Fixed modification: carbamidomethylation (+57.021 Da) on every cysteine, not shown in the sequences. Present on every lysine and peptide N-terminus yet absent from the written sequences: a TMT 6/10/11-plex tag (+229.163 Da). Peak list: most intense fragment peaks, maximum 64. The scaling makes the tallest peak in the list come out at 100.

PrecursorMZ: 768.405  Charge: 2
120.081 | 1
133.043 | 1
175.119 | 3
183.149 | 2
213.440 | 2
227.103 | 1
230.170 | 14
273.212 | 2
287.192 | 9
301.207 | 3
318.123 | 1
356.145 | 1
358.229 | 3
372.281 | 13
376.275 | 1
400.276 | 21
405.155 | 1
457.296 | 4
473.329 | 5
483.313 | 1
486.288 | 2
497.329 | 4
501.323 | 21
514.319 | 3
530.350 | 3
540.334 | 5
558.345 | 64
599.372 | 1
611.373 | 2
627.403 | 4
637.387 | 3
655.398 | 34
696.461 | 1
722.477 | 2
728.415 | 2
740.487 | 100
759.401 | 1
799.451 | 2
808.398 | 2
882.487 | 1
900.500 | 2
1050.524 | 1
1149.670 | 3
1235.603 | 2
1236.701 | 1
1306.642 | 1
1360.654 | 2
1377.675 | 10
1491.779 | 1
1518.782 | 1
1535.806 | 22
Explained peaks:
133.043  immonium C(cam)
175.119  y1
230.170  intact tag
273.212  a1
301.207  b1
318.123  y2-NH3
358.229  b2
405.155  y3-NH3
486.288  b3
599.372  b4
728.415  b5
759.401  prec-H2O++
799.451  b6
808.398  y7
882.487  b7-H2O
900.500  b7
1050.524  y9
1235.603  y11
1535.806  prec
Possible identities:
1. AGQLEATLTSCR 0.90
Modifications: only the fixed ones
Elemental formula: C60[13C]4H111N18[15N]O22S
Calculated monoisotopic mass: 1534.7976 Da
From protein: Protein Hook homolog 2 (HOOK2, Q96ED9)
Residues: 307-318
Species: Homo sapiens
Precursor neutral mass: 1534.795 Da

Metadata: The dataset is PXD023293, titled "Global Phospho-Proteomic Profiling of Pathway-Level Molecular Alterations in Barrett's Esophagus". The sample is from Homo sapiens. Enzymatic digestion was performed using trypsin. MS/MS acquired on Q Exactive HF-X. Fragment m/z values are singly charged equivalents where a charge could be assigned, and as recorded otherwise.